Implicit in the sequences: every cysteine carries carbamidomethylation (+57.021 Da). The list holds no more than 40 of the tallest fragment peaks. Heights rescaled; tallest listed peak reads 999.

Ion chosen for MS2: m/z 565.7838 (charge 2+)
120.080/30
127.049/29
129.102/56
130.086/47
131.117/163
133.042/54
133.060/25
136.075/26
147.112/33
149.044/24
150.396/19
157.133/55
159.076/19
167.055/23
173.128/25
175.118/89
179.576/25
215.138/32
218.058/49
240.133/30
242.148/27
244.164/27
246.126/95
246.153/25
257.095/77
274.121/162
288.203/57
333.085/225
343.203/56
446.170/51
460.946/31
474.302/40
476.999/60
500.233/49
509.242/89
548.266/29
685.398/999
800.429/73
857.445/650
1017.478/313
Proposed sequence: ICGDPNSVLR
Conf.: near certain, 99%
Modified residues: only the fixed ones
Calculated monoisotopic mass: 1129.5550 Da
Precursor mass error: -1.7 ppm
Cleavages seen: 7 of 9
Measured neutral mass: 1129.553 Da
Order not shown by the fragments: P5-N6, S7-V8
Fragment matches:
120.080/30 (?)
127.049/29 (?)
129.102/56 (?)
130.086/47 (?)
131.117/163 (?)
133.042/54 (Imm-C(cam))
133.060/25 (?)
136.075/26 (?)
147.112/33 (?)
149.044/24 (?)
150.396/19 (?)
157.133/55 (?)
159.076/19 (?)
167.055/23 (?)
173.128/25 (?)
175.118/89 (y1+)
179.576/25 (?)
215.138/32 (?)
218.058/49 (internal CG)
240.133/30 (?)
242.148/27 (?)
244.164/27 (?)
246.126/95 (a2+)
246.153/25 (?)
257.095/77 (?)
274.121/162 (b2+)
288.203/57 (y2+)
333.085/225 (internal CGD)
343.203/56 (y6++)
446.170/51 (b4+)
460.946/31 (?)
474.302/40 (y4+)
476.999/60 (?)
500.233/49 (y9-H2O++)
509.242/89 (y9++)
548.266/29 (?)
685.398/999 (y6+)
800.429/73 (y7+)
857.445/650 (y8+)
1017.478/313 (y9+)

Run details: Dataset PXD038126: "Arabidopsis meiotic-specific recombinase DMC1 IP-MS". Material from Arabidopsis thaliana was analysed. The study searched for regulators of the meiotic recombinase DMC1 stability in Arabidopsis by anti-FLAG immunoprecipitation-mass spectrometry of DMC1-FLAG transgenic plants, with empty-vector (FLAG) plants used to remove background interactors. Candidate interactors were analysed for GO enrichment and DMC1 ubiquitination sites were mapped. Protease: trypsin. Tandem mass spectra were obtained on Orbitrap Fusion Lumos by means of HCD fragmentation.